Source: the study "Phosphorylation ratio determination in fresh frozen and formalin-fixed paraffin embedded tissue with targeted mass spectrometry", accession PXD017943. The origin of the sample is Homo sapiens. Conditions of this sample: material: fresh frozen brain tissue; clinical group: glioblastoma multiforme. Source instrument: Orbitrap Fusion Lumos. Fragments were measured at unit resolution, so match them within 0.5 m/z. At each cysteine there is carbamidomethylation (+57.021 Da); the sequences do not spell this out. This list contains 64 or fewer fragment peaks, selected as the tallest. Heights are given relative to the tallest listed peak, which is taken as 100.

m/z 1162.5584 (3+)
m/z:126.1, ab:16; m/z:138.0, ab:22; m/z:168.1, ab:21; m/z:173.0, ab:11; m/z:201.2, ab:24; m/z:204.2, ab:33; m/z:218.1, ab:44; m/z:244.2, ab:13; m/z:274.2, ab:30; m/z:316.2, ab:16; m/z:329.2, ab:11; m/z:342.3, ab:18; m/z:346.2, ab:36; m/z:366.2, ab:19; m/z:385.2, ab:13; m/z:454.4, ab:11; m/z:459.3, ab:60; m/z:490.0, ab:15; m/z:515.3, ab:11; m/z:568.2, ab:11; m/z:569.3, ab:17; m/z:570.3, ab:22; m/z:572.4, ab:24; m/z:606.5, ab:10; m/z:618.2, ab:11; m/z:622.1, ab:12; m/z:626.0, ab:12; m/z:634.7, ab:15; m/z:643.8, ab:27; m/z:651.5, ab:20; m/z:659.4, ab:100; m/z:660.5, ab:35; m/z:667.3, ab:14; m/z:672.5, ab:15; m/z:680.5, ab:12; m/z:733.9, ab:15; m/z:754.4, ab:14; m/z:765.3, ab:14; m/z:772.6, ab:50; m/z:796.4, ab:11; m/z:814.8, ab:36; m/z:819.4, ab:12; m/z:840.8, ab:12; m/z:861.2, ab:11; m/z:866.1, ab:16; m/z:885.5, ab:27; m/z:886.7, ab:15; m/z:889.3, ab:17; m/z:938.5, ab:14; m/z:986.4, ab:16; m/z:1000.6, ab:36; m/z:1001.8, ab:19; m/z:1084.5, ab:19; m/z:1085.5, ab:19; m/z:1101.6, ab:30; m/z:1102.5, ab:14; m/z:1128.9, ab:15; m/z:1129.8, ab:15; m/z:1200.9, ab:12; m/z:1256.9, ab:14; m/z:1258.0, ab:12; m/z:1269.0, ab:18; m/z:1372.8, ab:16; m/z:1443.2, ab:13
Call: DRLS[+79.9663]DSTTGADSLLDISSEADQQDLLSLLQAK
Estimated confidence: 75%
Not ruled out: DRLSDS[+79.9663]TTGADSLLDISSEADQQDLLSLLQAK, probability 10%; DRLSDST[+79.9663]TGADSLLDISSEADQQDLLSLLQAK, probability 5%; DRLSDSTT[+79.9663]GADSLLDISSEADQQDLLSLLQAK, probability 5%
Localization is not certain.
Protein: Ankycorbin (RAI14, Q9P0K7); Species: Homo sapiens; Observed mass: 3484.653 Da
Peak annotations, taking the likeliest candidate:
m/z:126.1, ab:16, annotation:?; m/z:138.0, ab:22, annotation:?; m/z:168.1, ab:21, annotation:?; m/z:173.0, ab:11, annotation:?; m/z:201.2, ab:24, annotation:y2-NH3; m/z:204.2, ab:33, annotation:?; m/z:218.1, ab:44, annotation:y2; m/z:244.2, ab:13, annotation:a2; m/z:274.2, ab:30, annotation:?; m/z:316.2, ab:16, annotation:?; m/z:329.2, ab:11, annotation:?; m/z:342.3, ab:18, annotation:?; m/z:346.2, ab:36, annotation:y3; m/z:366.2, ab:19, annotation:?; m/z:385.2, ab:13, annotation:b3; m/z:454.4, ab:11, annotation:?; m/z:459.3, ab:60, annotation:y4; m/z:490.0, ab:15, annotation:?; m/z:515.3, ab:11, annotation:?; m/z:568.2, ab:11, annotation:?; m/z:569.3, ab:17, annotation:b5-H3PO4; m/z:570.3, ab:22, annotation:?; m/z:572.4, ab:24, annotation:y5; m/z:606.5, ab:10, annotation:?; m/z:618.2, ab:11, annotation:?; m/z:622.1, ab:12, annotation:?; m/z:626.0, ab:12, annotation:?; m/z:634.7, ab:15, annotation:?; m/z:643.8, ab:27, annotation:b12²⁺; m/z:651.5, ab:20, annotation:b13-H3PO4²⁺; m/z:659.4, ab:100, annotation:y6; m/z:660.5, ab:35, annotation:y6 13C; m/z:667.3, ab:14, annotation:b5; m/z:672.5, ab:15, annotation:?; m/z:680.5, ab:12, annotation:?; m/z:733.9, ab:15, annotation:?; m/z:754.4, ab:14, annotation:?; m/z:765.3, ab:14, annotation:b15-H3PO4²⁺; m/z:772.6, ab:50, annotation:y7; m/z:796.4, ab:11, annotation:?; m/z:814.8, ab:36, annotation:b15²⁺; m/z:819.4, ab:12, annotation:?; m/z:840.8, ab:12, annotation:?; m/z:861.2, ab:11, annotation:?; m/z:866.1, ab:16, annotation:?; m/z:885.5, ab:27, annotation:y8; m/z:886.7, ab:15, annotation:y8 13C; m/z:889.3, ab:17, annotation:?; m/z:938.5, ab:14, annotation:?; m/z:986.4, ab:16, annotation:?; m/z:1000.6, ab:36, annotation:y9; m/z:1001.8, ab:19, annotation:y9 13C; m/z:1084.5, ab:19, annotation:b10; m/z:1085.5, ab:19, annotation:?; m/z:1101.6, ab:30, annotation:b11-H3PO4; m/z:1102.5, ab:14, annotation:b11-H3PO4 13C; m/z:1128.9, ab:15, annotation:?; m/z:1129.8, ab:15, annotation:?; m/z:1200.9, ab:12, annotation:?; m/z:1256.9, ab:14, annotation:y11 or y24-H2O²⁺; m/z:1258.0, ab:12, annotation:?; m/z:1269.0, ab:18, annotation:?; m/z:1372.8, ab:16, annotation:?; m/z:1443.2, ab:13, annotation:?